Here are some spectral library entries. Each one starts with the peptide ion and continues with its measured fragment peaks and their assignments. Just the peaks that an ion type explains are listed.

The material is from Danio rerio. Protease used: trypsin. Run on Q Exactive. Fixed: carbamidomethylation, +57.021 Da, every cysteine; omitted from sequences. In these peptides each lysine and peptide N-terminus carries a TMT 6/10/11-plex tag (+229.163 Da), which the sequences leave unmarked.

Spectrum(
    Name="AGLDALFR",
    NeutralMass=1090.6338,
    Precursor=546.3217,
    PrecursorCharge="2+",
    msms={120.081: (70, "Imm-F"), 175.119: (66, "y1"), 230.171: (70, "whole tag"), 358.228: (22, "b2"), 506.312: (37, "y4"), 586.341: (100, "b4"), 657.379: (73, "b5")}
)
Match confidence: 98%

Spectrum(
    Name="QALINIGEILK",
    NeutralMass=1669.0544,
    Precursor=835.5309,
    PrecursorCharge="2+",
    msms={230.171: (100, "whole tag"), 330.233: (16, "a1"), 358.230: (62, "b1"), 376.276: (72, "y1"), 401.272: (13, "a2"), 429.267: (67, "b2"), 489.360: (20, "y2"), 542.352: (57, "b3"), 655.433: (24, "b4"), 769.477: (45, "b5"), 788.508: (35, "y5"), 882.563: (18, "b6"), 1015.635: (37, "y7"), 1312.845: (16, "y10")}
)
Match confidence: 99%

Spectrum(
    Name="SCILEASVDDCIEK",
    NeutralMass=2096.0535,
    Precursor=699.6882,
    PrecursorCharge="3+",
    msms={133.043: (8, "Imm-C(cam)"), 230.170: (42, "whole tag"), 317.202: (13, "b1"), 376.276: (56, "y1"), 477.234: (41, "b2"), 505.319: (100, "y2"), 562.322: (14, "a3"), 590.316: (87, "b3"), 618.403: (25, "y3"), 703.402: (59, "b4"), 778.434: (10, "y4"), 832.448: (49, "b5"), 903.482: (37, "b6"), 972.505: (25, "b7-H2O"), 1008.488: (12, "y6")}
)
Match confidence: 99%